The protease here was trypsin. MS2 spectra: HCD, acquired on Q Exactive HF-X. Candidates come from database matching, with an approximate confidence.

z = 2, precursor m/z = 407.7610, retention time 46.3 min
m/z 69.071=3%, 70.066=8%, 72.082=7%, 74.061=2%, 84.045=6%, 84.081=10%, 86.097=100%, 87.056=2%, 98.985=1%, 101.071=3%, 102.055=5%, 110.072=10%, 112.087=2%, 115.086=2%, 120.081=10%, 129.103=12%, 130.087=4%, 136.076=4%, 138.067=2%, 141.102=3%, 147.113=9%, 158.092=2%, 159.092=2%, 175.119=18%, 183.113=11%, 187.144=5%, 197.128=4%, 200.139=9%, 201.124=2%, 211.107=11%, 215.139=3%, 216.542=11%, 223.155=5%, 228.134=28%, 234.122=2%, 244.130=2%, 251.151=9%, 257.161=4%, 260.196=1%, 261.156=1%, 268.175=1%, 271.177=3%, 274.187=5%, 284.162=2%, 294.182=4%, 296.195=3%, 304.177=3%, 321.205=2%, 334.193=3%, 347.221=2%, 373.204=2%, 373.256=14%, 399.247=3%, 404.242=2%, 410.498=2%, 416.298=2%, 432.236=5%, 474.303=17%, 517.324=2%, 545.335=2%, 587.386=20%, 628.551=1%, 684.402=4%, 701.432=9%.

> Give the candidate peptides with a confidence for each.
- INLTVVR - 99%

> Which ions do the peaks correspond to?
y1 at 175.119, y2 at 274.187, y3 at 373.256, y4 at 474.303, y5 at 587.386, y6 at 701.432, b2 at 228.134, y1-NH3 at 158.092, y2-NH3 at 257.161, y6-NH3 at 684.402, b2-NH3 at 211.107, a2 at 200.139, prec-NH3^2 at 399.247, int TV-H2O at 183.113, int LT-CO at 187.144, int LT-H2O at 197.128, int TV at 201.124, int LT at 215.139, V immonium at 72.082, T immonium at 74.061, L/I immonium at 86.097, N immonium at 87.056, R-NH3 immonium at 112.087